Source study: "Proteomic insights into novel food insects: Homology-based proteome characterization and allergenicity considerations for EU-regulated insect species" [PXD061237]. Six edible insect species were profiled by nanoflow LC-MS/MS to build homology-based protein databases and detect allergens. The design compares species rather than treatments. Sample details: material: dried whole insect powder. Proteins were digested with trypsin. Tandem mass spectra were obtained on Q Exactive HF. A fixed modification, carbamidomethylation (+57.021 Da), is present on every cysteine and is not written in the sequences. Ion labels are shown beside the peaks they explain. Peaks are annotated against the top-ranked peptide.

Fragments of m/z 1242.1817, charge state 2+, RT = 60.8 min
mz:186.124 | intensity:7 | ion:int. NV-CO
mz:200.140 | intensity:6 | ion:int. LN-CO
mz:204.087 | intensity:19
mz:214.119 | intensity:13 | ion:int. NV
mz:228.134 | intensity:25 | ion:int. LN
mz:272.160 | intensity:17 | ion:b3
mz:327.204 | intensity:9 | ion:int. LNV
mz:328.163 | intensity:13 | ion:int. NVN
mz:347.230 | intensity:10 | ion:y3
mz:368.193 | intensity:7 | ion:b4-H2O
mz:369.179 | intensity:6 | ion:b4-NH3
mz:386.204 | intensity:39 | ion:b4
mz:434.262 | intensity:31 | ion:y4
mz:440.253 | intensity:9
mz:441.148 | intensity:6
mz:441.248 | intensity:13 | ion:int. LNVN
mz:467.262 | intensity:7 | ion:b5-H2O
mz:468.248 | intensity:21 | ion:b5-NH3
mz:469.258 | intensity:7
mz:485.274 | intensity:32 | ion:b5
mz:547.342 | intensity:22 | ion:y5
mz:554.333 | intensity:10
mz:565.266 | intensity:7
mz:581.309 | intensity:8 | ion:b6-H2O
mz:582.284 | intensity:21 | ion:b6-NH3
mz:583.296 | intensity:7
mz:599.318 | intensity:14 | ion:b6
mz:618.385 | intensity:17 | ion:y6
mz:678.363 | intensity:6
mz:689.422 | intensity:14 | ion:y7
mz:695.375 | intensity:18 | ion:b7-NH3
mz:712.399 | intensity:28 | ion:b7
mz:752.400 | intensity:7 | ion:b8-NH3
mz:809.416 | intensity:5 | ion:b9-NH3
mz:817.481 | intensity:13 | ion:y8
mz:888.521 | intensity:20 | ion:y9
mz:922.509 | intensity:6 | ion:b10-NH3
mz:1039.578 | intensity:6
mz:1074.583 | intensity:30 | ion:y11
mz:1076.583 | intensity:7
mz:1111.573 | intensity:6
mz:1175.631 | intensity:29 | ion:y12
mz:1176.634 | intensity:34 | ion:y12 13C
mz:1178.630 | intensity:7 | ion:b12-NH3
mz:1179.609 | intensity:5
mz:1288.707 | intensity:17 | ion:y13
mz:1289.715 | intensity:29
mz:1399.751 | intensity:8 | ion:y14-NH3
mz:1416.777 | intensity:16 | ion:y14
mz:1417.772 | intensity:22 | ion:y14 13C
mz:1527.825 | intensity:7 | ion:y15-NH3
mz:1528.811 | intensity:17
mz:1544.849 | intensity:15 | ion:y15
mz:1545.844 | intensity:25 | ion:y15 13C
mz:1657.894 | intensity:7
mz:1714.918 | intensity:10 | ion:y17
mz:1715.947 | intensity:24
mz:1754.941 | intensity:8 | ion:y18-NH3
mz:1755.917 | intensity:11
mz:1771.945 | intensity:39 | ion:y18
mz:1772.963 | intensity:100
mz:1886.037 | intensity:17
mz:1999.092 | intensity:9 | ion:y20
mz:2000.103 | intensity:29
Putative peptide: SALNVNIGGLQQLTGEAQAALSSIK [99%]
Chemical formula: C106H183N31O37
Calculated mass: 2482.3391 Da
Intensity explained: 69%
Cleavages seen: 18 of 24
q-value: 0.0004
Precursor neutral mass: 2482.349 Da
Order taken from the database: S1-L3, G9-L10, G15-E16, S23-K25